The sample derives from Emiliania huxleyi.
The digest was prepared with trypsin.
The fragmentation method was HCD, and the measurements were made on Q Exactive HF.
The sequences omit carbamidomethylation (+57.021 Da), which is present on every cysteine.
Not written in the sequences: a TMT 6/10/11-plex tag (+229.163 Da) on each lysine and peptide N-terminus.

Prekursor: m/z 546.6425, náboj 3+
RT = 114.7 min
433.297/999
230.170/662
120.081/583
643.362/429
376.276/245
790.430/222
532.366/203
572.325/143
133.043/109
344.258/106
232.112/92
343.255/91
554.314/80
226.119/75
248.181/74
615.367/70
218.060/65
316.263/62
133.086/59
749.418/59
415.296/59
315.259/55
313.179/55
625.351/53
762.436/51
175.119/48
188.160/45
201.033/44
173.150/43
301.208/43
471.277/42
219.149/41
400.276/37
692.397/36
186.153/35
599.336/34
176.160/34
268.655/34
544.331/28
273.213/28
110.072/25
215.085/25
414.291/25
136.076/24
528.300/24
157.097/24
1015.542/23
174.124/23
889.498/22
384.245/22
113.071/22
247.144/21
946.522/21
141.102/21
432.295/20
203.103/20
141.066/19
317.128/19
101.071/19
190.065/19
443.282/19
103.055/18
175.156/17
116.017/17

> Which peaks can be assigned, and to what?
376.276  y1
433.297  y2
532.366  y3
692.397  y4
749.418  y5
384.245  b2
471.277  b3
572.325  b4
643.362  b5
790.430  b6
889.498  b7
946.522  b8
554.314  b4-H2O
625.351  b5-H2O
443.282  a3
544.331  a4
615.367  a5
762.436  a6
157.097  int VG
190.065  int GC-CO
218.060  int GC
219.149  int FV-CO
247.144  int FV
317.128  int VGC
120.081  Imm-F
133.043  Imm-C(cam)
230.170  intact tag

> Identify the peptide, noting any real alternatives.
PGSTAFVGCVGK
Confidence in the match: secure

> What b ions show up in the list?
b2, b3, b4, b5, b6, b7 and b8.

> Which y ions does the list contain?
y1, y2, y3, y4 and y5.

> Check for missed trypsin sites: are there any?
Count: 0.